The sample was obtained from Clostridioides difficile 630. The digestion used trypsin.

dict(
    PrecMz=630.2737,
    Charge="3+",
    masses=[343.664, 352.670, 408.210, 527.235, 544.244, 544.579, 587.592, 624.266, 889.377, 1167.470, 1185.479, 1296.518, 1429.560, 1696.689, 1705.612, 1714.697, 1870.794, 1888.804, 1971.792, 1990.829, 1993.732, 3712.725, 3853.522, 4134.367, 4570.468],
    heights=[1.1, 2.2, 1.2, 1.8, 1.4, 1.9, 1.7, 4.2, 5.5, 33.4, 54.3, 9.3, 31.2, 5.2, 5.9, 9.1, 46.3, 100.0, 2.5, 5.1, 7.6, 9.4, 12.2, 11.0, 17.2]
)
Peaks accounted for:
343.664 y5-18^2
352.670 y5^2
527.235 y8^2
544.244 y12^3
544.579 y12^3 M+1
624.266 precursor-18^3
889.377 b7-18
1167.470 b9-18
1185.479 b9
1296.518 b10-18
1429.560 b11
1696.689 b13-18
1714.697 b13
1888.804 precursor
Candidate peptides:
1. EEYEREAYDEDRER - fairly confident
Mods: none
Calculated monoisotopic mass: 1887.7871 Da
Precursor mass error: +6.4 ppm
Explained intensity: 68%
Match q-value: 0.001
From protein: Uncharacterized protein (CD630_15810, Q186D6)
Residues: 27-40
Species: Clostridioides difficile
Precursor neutral mass: 1887.799 Da
Order not shown by the fragments: Y3-E6, A7-D9, E10-D11, R12-E13